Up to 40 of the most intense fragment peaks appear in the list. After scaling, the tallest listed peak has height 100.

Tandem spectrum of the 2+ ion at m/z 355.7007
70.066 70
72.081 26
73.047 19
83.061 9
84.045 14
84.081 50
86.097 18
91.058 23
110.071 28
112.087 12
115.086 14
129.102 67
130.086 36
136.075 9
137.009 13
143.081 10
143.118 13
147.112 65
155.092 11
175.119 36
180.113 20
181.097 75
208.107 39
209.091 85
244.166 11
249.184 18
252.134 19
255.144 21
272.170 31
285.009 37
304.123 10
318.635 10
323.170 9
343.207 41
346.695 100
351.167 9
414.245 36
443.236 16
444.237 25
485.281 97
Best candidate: QPAAAPR (confidence 0.99)
Molecular formula: C30H51N11O9; Precursor error: -0.4 ppm; Bonds covered: 5 of 6; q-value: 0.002
Interpreted peaks:
m/z 175.119: y(1)
m/z 272.170: y(2)
m/z 343.207: y(3)
m/z 414.245: y(4)
m/z 485.281: y(5)
m/z 255.144: y(2)-NH3
m/z 208.107: b(2)-H2O
m/z 209.091: b(2)-NH3
m/z 351.167: b(4)-NH3
m/z 346.695: p-H2O^2+
m/z 115.086: int(AA-CO)
m/z 143.081: int(AA)
m/z 70.066: Imm-P
m/z 84.045: Imm-Q-NH3
m/z 112.087: Imm-R-NH3

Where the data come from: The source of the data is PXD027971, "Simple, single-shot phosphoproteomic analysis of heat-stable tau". Organisms in this study: Macaca mulatta and Rattus norvegicus. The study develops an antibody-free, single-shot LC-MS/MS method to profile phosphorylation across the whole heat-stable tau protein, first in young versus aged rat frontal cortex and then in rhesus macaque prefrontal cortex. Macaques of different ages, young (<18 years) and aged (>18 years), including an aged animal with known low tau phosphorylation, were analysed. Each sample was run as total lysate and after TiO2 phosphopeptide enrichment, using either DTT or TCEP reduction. Sample details: material: dorsolateral prefrontal cortex; time: 19.5 years of age; age group: aged, low tau phosphorylation; extract: heat-stable fraction, total lysate (unenriched). The digesting enzyme was trypsin. The mass spectrometer was Q Exactive.